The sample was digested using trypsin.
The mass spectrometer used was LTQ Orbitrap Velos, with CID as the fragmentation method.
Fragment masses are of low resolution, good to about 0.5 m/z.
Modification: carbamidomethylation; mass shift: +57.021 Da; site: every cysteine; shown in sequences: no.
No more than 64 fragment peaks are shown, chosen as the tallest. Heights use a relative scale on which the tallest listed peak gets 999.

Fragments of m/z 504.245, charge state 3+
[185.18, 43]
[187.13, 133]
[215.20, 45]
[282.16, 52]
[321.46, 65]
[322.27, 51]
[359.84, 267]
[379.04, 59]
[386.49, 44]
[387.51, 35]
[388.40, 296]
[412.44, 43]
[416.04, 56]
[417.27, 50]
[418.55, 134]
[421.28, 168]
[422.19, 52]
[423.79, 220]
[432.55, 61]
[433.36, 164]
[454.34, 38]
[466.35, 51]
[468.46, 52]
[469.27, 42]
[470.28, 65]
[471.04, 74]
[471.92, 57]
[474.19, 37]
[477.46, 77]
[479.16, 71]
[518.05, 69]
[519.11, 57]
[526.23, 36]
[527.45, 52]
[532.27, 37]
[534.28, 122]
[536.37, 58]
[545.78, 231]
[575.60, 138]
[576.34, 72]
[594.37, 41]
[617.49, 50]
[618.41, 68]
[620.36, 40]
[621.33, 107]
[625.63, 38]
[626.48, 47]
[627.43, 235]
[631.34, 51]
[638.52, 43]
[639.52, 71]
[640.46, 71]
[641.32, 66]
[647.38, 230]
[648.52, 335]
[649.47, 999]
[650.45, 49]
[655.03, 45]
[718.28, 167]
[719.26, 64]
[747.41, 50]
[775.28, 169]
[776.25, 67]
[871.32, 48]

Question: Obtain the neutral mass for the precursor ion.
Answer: The value is 1509.713 Da, the product of (m/z − 1.00728) and 3.

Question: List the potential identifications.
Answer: QEYDEAGPSIVHR[+10.0083] (prob. 99%)

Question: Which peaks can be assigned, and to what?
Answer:
185.18,y1
359.84,y6(2+) or b6-H2O(2+)
388.40,y7(2+) or b7-H2O(2+)
418.55,y11(3+)
421.28,y3
422.19,y3+i
423.79,y8(2+)
534.28,y4
545.78,y10(2+) or b10(2+)
621.33,y5
627.43,y11(2+)
718.28,y6
719.26,y6+i
775.28,y7 or b7-H2O

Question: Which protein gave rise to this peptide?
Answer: Actin, alpha skeletal muscle (ACTA1, P68133), residues 362 to 374 (not unique: other genes encoding it, 2).

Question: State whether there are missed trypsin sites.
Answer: The peptide contains none.

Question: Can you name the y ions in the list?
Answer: y1, y3, y4, y5, y6, y8 and y11.

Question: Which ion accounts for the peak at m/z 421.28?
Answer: What appears at m/z 421.28 is y3, namely the last 3 residues (VHR), charge 1+.